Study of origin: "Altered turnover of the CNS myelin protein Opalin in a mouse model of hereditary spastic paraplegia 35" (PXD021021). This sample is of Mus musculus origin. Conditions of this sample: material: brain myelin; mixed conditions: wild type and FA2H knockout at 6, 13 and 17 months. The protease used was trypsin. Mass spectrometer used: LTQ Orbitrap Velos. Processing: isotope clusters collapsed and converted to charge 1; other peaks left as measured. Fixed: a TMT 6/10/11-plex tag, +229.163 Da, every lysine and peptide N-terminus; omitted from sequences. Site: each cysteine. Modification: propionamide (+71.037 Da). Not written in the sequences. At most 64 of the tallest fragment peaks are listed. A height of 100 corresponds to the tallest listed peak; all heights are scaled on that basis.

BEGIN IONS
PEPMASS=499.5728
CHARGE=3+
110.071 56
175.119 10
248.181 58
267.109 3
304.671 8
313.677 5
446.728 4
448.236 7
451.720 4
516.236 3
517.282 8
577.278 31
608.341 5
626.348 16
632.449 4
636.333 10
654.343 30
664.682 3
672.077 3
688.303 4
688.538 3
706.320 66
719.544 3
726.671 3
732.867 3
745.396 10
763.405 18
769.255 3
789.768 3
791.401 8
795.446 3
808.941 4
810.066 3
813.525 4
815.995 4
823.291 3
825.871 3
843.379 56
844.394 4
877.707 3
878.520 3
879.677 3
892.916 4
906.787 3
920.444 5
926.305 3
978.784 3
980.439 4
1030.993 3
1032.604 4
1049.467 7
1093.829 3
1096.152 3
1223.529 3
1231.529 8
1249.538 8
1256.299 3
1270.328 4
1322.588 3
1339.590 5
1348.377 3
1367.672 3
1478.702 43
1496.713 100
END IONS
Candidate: EASHHEECVR
Probability: 99%
Modified residues: only the fixed ones | Molecular formula: C58[13C]4H98N19[15N]O21S | Monoisotopic mass: 1495.7041 Da | Precursor mass error: -5.0 ppm | Explained intensity: 62% | Bond coverage: 7 of 9 | Protein: Septin-8 (Septin8, Q8CHH9) | Location: 73-82 | Neutral mass: 1495.697 Da | Specificity: one end was not made by the enzyme
Fragment annotation:
* 110.071 = H immonium
* 175.119 = y1
* 267.109 = HE internal
* 448.236 = y3
* 451.720 = b6-H2O²⁺
* 516.236 = b7-H2O²⁺
* 517.282 = b3
* 577.278 = y4
* 626.348 = a4
* 636.333 = b4-H2O
* 654.343 = b4
* 688.303 = y5-H2O
* 706.320 = y5
* 763.405 = a5
* 791.401 = b5
* 843.379 = y6
* 920.444 = b6
* 980.439 = y7
* 1223.529 = b8
* 1496.713 = prec